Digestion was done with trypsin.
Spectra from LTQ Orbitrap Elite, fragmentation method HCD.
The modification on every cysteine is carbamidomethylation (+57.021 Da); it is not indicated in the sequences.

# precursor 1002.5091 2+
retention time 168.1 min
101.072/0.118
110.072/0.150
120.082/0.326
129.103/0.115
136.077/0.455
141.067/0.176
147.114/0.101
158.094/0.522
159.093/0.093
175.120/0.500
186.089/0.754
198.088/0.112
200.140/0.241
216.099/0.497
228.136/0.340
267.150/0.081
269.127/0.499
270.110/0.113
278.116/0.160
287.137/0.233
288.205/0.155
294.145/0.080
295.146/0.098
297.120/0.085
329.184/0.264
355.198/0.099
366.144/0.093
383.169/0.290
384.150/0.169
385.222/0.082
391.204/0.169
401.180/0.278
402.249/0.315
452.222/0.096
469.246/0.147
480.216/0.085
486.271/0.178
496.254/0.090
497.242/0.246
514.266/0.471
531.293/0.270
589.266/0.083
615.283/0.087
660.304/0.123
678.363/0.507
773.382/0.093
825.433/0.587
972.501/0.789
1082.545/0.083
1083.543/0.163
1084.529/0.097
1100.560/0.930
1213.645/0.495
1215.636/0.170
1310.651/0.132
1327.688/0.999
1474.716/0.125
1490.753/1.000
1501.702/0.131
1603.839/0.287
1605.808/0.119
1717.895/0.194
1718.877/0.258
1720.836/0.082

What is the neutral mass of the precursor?
Take the m/z, subtract 1.00728, multiply what remains by 2, and you get 2003.004 Da.

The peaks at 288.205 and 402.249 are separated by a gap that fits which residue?
With a residue mass of 114.043, asparagine (N) matches the gap of 114.044.

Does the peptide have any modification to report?
No.

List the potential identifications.
NATNLYNLQFFFENIR, probability 99%

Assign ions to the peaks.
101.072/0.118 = Q immonium
110.072/0.150 = ?
120.082/0.326 = F immonium
129.103/0.115 = ?
136.077/0.455 = Y immonium
141.067/0.176 = ?
147.114/0.101 = ?
158.094/0.522 = a2
159.093/0.093 = ?
175.120/0.500 = y1
186.089/0.754 = b2
198.088/0.112 = int(TN-18)
200.140/0.241 = int(NL-28)
216.099/0.497 = int(TN)
228.136/0.340 = int(NL)
267.150/0.081 = int(FF-28)
269.127/0.499 = b3-18
270.110/0.113 = b3-17
278.116/0.160 = int(YN)
287.137/0.233 = b3
288.205/0.155 = y2
294.145/0.080 = ?
295.146/0.098 = int(FF)
297.120/0.085 = ?
329.184/0.264 = int(TNL)
355.198/0.099 = ?
366.144/0.093 = ?
383.169/0.290 = b4-18
384.150/0.169 = b4-17
385.222/0.082 = y3-17
391.204/0.169 = ?
401.180/0.278 = b4
402.249/0.315 = y3
452.222/0.096 = ?
469.246/0.147 = ?
480.216/0.085 = ?
486.271/0.178 = a5
496.254/0.090 = b5-18
497.242/0.246 = b5-17
514.266/0.471 = b5
531.293/0.270 = y4
589.266/0.083 = ?
615.283/0.087 = ?
660.304/0.123 = b6-17
678.363/0.507 = y5
773.382/0.093 = ?
825.433/0.587 = y6
972.501/0.789 = y7
1082.545/0.083 = y8-18
1083.543/0.163 = y8-17
1084.529/0.097 = ?
1100.560/0.930 = y8
1213.645/0.495 = y9
1215.636/0.170 = ?
1310.651/0.132 = y10-17
1327.688/0.999 = y10
1474.716/0.125 = ?
1490.753/1.000 = y11
1501.702/0.131 = ?
1603.839/0.287 = y12
1605.808/0.119 = ?
1717.895/0.194 = y13
1718.877/0.258 = ?
1720.836/0.082 = ?